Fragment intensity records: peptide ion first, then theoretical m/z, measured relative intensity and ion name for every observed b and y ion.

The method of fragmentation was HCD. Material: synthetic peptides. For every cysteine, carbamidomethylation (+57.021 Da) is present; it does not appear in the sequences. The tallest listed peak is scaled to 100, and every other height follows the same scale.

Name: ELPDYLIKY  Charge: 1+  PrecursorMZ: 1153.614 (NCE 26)
243.134 | 2 "b2"
310.176 | 12 "y2"
340.187 | 1 "b3"
423.260 | 10 "y3"
455.214 | 2 "b4"
536.344 | 11 "y4"
618.277 | 28 "b5"
699.408 | 20 "y5"
731.361 | 100 "b6"
814.435 | 1 "y6"
844.445 | 62 "b7"
911.487 | 43 "y7"
972.540 | 8 "b8"
1024.571 | 6 "y8"

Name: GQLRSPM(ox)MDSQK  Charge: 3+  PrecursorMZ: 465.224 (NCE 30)
147.113 | 24 "y1"
186.087 | 43 "b2"
275.171 | 4 "y2"
320.182 | 7 "b6++"
362.203 | 31 "y3"
393.700 | 2 "b7++"
426.683 | 7 "y7++"
455.272 | 4 "b4"
477.230 | 21 "y4"
542.305 | 7 "b5"
548.250 | 28 "y9++"
604.792 | 100 "y10++"
608.271 | 33 "y5"
755.306 | 6 "y6"
786.393 | 4 "b7"
852.359 | 2 "y7"
939.391 | 1 "y8"

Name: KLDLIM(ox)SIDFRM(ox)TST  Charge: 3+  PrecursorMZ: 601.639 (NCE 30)
120.066 | 44 "y1"
207.098 | 16 "y2"
242.186 | 7 "b2"
292.194 | 3 "b5++"
357.213 | 13 "b3"
365.712 | 51 "b6++"
409.228 | 11 "b7++"
470.297 | 27 "b4"
583.381 | 94 "b5"
611.282 | 10 "y5"
674.868 | 7 "b11++"
730.417 | 30 "b6"
748.386 | 9 "b12++"
758.350 | 25 "y6"
798.910 | 25 "b13++"
817.449 | 55 "b7"
842.426 | 10 "b14++"
873.377 | 100 "y7"
930.533 | 6 "b8"
986.461 | 6 "y8"
1045.560 | 12 "b9"
1073.493 | 15 "y9"

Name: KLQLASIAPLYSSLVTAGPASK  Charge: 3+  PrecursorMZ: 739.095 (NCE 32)
147.113 | 11 "y1"
234.145 | 17 "y2"
305.182 | 3 "y3"
370.245 | 7 "b3"
377.745 | 5 "b7++"
402.235 | 41 "y4"
413.263 | 15 "b8++"
459.256 | 70 "y5"
461.790 | 32 "b9++"
483.329 | 5 "b4"
518.332 | 16 "b10++"
530.293 | 50 "y6"
554.366 | 12 "b5"
599.863 | 13 "b11++"
631.341 | 88 "y7"
641.398 | 12 "b6"
643.379 | 5 "b12++"
695.882 | 8 "y14++"
730.409 | 93 "y8"
731.401 | 34 "y15++"
754.482 | 26 "b7"
825.519 | 100 "b8"
843.493 | 29 "y9"
843.495 | 29 "b16++"
930.525 | 28 "y10"
1017.557 | 35 "y11"
1035.656 | 58 "b10"
1180.621 | 19 "y12"
1198.719 | 5 "b11"
1372.783 | 4 "b13"
1390.758 | 4 "y14"

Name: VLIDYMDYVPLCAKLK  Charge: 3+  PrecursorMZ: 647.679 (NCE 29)
147.113 | 7 "y1"
213.160 | 34 "b2"
260.197 | 3 "y2"
326.244 | 2 "b3"
388.292 | 3 "y3"
415.252 | 24 "y7++"
441.271 | 3 "b4"
459.329 | 2 "y4"
464.786 | 2 "y8++"
546.318 | 1 "y9++"
604.334 | 4 "b5"
619.360 | 10 "y5"
669.351 | 7 "y11++"
732.444 | 3 "y6"
735.375 | 2 "b6"
750.883 | 10 "y12++"
808.397 | 20 "y13++"
829.496 | 100 "y7"
850.401 | 8 "b7"
864.939 | 32 "y14++"
921.481 | 7 "y15++"
928.565 | 12 "y8"
1013.465 | 4 "b8"
1091.628 | 8 "y9"
1112.533 | 1 "b9"
1206.655 | 12 "y10"
1337.696 | 4 "y11"

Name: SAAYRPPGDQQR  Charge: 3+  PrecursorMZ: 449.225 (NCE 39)
159.076 | 50 "b2"
175.119 | 35 "y1"
230.114 | 2 "b3"
303.178 | 4 "y2"
350.672 | 12 "y6++"
399.199 | 27 "y7++"
431.236 | 49 "y3"
477.249 | 15 "y8++"
546.263 | 2 "y4"
558.781 | 36 "y9++"
586.278 | 2 "b11++"
594.299 | 100 "y10++"
603.284 | 9 "y5"
629.818 | 13 "y11++"
700.337 | 21 "y6"
797.390 | 73 "y7"

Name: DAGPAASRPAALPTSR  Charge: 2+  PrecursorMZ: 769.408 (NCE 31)
175.119 | 16 "y1"
187.071 | 1 "b2"
244.093 | 2 "b3"
262.151 | 1 "y2"
412.183 | 2 "b5"
460.251 | 7 "y4"
483.220 | 2 "b6"
528.301 | 1 "y10++"
563.820 | 1 "y11++"
570.252 | 1 "b7"
573.336 | 2 "y5"
644.373 | 1 "y6"
647.865 | 2 "y13++"
676.376 | 4 "y14++"
711.894 | 100 "y15++"
715.410 | 1 "y7"
726.353 | 6 "b8"
812.462 | 19 "y8"
965.480 | 2 "b11"
1078.564 | 10 "b12"
1363.696 | 2 "b15"

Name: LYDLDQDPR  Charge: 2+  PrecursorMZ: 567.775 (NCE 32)
175.119 | 4 "y1"
272.172 | 100 "y2"
277.155 | 9 "b2"
372.188 | 1 "y6++"
387.199 | 1 "y3"
392.182 | 18 "b3"
429.701 | 1 "y7++"
505.266 | 1 "b4"
511.233 | 1 "y8++"
515.257 | 7 "y4"
620.293 | 1 "b5"
630.284 | 11 "y5"
743.368 | 12 "y6"
748.351 | 1 "b6"
858.395 | 39 "y7"
863.378 | 1 "b7"
1021.458 | 9 "y8"

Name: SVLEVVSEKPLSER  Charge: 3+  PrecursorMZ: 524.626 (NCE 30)
175.119 | 4 "y1"
187.108 | 27 "b2"
300.192 | 4 "b3"
301.169 | 2 "y5++"
365.216 | 1 "y6++"
391.194 | 2 "y3"
429.234 | 2 "b4"
473.254 | 14 "y8++"
522.788 | 22 "y9++"
528.303 | 2 "b5"
572.322 | 31 "y10++"
601.330 | 22 "y5"
636.843 | 35 "y11++"
693.385 | 100 "y12++"
729.425 | 5 "y6"
742.920 | 1 "y13++"
858.468 | 4 "y7"
945.500 | 15 "y8"
1044.568 | 5 "y9"
1143.637 | 2 "y10"